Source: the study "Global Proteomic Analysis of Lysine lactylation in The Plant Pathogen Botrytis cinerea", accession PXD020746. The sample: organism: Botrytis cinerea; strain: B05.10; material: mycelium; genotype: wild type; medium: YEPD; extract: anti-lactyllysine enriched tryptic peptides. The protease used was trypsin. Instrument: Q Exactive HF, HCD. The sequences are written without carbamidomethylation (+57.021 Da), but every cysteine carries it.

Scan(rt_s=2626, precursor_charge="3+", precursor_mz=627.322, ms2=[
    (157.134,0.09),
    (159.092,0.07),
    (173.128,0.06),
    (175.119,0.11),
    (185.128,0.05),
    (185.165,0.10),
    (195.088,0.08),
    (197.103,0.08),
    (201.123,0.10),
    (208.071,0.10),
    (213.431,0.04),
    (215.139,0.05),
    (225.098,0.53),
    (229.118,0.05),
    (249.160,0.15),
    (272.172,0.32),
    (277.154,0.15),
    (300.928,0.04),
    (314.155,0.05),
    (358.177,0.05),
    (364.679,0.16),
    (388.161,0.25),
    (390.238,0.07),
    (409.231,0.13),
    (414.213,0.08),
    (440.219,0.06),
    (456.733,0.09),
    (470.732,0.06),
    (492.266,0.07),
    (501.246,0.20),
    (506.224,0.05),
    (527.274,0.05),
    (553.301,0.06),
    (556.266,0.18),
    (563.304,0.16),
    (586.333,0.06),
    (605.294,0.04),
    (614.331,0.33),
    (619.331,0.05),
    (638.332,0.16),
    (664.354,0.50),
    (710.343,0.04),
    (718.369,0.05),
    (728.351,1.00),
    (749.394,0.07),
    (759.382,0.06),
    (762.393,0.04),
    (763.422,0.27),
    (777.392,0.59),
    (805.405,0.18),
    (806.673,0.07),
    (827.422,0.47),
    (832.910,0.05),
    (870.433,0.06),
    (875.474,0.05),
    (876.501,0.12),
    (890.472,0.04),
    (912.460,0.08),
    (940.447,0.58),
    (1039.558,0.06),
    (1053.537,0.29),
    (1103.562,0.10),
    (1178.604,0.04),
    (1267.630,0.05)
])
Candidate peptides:
1. SHYLLYYLVTAM(+15.99)HPR, 0.99
Chemical formula: C88H130N22O22S; Intensity explained: 74%; Bonds covered: 13 of 14; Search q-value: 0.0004; Order taken from the database: S1-H2
Ions assigned: 728.351: y6, 777.392: b6, 225.098: b2, 664.354: y6-CH4SO, 827.422: y7, 614.331: b5, 272.172: y2, 1053.537: b8, 763.422: y7-CH4SO, 388.161: b3, 501.246: b4, 556.266: y4, 563.304: y5-CH4SO, 364.679: y6²⁺, 249.160: internal YL-CO, 277.154: internal YL, 409.231: y3, 876.501: y8-CH4SO, 175.119: y1, 201.123: internal VT, 1103.562: y9, 197.103: a2, 414.213: y7²⁺, 492.266: y4-CH4SO, 390.238: internal YLL, 749.394: a6, 470.732: b7²⁺, 586.333: a5, 440.219: internal LYY, 173.128: internal VT-CO, 553.301: internal YLLY, 759.382: b6-H2O, 314.155: y5²⁺, 527.274: b8²⁺, 710.343: y6-H2O